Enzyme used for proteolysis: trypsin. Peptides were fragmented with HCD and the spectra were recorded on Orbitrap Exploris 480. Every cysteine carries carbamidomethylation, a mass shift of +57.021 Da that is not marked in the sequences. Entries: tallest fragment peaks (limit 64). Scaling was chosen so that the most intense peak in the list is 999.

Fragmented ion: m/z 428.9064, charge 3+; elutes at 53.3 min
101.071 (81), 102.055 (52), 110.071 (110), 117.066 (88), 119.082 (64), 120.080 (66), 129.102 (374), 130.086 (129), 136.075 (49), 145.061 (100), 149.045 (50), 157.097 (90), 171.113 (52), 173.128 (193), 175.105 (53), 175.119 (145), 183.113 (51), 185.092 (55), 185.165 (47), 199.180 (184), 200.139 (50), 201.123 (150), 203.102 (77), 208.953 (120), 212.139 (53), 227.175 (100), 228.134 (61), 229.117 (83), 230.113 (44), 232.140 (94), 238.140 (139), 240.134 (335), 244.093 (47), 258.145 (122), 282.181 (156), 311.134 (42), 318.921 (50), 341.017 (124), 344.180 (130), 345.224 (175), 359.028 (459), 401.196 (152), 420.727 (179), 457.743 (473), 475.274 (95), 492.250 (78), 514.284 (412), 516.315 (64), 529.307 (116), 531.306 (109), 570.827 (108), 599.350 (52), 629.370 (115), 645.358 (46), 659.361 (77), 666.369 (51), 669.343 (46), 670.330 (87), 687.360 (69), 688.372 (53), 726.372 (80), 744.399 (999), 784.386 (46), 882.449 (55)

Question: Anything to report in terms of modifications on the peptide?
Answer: No modification to report.

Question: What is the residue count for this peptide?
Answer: Peptide length = 12 residues.

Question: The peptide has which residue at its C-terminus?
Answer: Arginine, R.

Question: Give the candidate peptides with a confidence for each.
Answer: GSLLINPDGSRR (prob. 0.99)

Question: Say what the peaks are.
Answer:
y1: 175.119
y4: 475.274
y4++: 238.140
y6++: 344.180
y8++: 457.743
y9++: 514.284
y10++: 570.827
b2: 145.061
b3: 258.145
y6-H2O: 669.343
y6-NH3: 670.330
b3-H2O: 240.134
a2: 117.066

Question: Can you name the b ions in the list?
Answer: b2 and b3.

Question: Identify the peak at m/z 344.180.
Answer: You are looking at y6++ at m/z 344.180, which corresponds to the last 6 residues (PDGSRR), charge 2+.